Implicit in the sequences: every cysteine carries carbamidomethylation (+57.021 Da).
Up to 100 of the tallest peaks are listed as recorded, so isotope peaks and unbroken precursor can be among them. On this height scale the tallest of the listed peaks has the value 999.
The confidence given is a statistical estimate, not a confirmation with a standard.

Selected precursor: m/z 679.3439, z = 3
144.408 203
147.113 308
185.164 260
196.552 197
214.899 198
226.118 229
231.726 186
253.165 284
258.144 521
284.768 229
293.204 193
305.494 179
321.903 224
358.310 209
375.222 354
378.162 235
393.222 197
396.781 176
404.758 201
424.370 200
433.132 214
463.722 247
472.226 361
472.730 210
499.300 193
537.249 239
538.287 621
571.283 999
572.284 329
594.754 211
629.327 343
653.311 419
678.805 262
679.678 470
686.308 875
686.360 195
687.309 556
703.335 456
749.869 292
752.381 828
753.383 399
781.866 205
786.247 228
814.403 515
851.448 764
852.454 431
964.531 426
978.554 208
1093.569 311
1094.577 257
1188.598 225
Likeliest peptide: LRGEDDKEELVVDYVEK
Assignment confidence: 99%
Modified residues: none
Elemental formula: C88H142N22O33
Mass error: -0.5 ppm
Backbone bonds with an ion: 11 of 16
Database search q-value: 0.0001
From protein: Aldehyde dehydrogenase 1 family member L1 (ALDH1L1, A0A671UEE5)
Order not fixed by the main ion series: L1-D5, V15-E16
Annotated peaks: 147.113 [y1], 253.165 [b2-17], 258.144 [y2-18], 375.222 [y3], 378.162 [int VDY], 472.226 [b8^2], 472.730 [b8^2 13C], 538.287 [y4], 571.283 [b5], 572.284 [b5 13C], 653.311 [y5], 686.308 [b6], 687.309 [b6 13C], 749.869 [b13^2], 752.381 [y6], 753.383 [y6 13C], 814.403 [b7], 851.448 [y7], 852.454 [y7 13C], 964.531 [y8], 1093.569 [y9], 1094.577 [y9 13C]

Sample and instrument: The sample was sourced from Sparus aurata. Proteolytic enzyme: trypsin. Instrument for these spectra: Q Exactive.